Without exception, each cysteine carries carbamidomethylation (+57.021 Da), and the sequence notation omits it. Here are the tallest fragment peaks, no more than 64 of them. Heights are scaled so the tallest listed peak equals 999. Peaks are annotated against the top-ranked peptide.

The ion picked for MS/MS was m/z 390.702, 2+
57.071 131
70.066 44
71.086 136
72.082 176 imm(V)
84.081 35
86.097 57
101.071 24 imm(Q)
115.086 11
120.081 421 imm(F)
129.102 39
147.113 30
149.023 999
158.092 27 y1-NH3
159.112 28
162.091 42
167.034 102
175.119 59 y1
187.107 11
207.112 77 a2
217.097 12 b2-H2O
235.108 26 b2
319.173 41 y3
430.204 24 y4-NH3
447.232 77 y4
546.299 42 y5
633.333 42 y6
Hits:
* FSVQGSR (prob. 99%)
PTMs: none
Calculated monoisotopic mass: 779.3926 Da
Intensity explained: 39%
Bond coverage: 5 of 6
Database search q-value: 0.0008
Precursor neutral mass: 779.389 Da
Order not shown by the fragments: G5-S6

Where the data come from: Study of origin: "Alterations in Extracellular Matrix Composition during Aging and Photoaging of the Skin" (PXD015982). Taxonomy: Homo sapiens. Conditions of this sample: material: skin, hip; extract: cellular fraction (NaCl/CHAPS). The digestion used trypsin. Source instrument: LTQ Orbitrap Velos.